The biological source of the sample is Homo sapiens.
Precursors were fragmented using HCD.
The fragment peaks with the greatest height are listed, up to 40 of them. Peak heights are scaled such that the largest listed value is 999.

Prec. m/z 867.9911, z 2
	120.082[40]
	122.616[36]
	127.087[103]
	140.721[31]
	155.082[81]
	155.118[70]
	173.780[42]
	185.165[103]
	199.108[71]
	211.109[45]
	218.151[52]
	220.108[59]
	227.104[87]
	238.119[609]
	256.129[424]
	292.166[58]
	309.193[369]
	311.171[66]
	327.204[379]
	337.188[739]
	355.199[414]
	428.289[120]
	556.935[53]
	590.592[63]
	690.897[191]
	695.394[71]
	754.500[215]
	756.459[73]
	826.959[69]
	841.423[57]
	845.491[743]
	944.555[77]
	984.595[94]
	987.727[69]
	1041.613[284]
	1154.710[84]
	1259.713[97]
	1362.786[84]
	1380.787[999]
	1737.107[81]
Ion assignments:
a(2) 127.087
b(2) 155.082
int(PT) 199.108
y(2) 218.151
int(PE) 227.104
b(3)-H2O 238.119
b(3) 256.129
a(4) 327.204
b(4)-H2O 337.188
b(4) 355.199
y(4) 428.289
y(13)++ 690.897
y(7) 754.500
y(9) 984.595
y(10) 1041.613
y(11) 1154.710
y(13)-H2O 1362.786
y(13) 1380.787
Peptide matches:
#1 GPTVPELGTEGLRPLAK: 0.99
Modifications: none | Chemical formula: C77H131N21O24 | Theoretical neutral mass: 1733.9676 Da | Precursor mass error: +0.0 ppm | Intensity explained: 68% | Cleavages seen: 9 of 16 | Protein match: Isochorismatase domain-containing protein 2 (ISOC2, Q96AB3) | Residues: 66-82 | Taxon: Homo sapiens | Observed mass: 1733.968 Da | Order taken from the database: G1-P2, P5-E6, T9-E10, G11-R13, P14-L15, A16-K17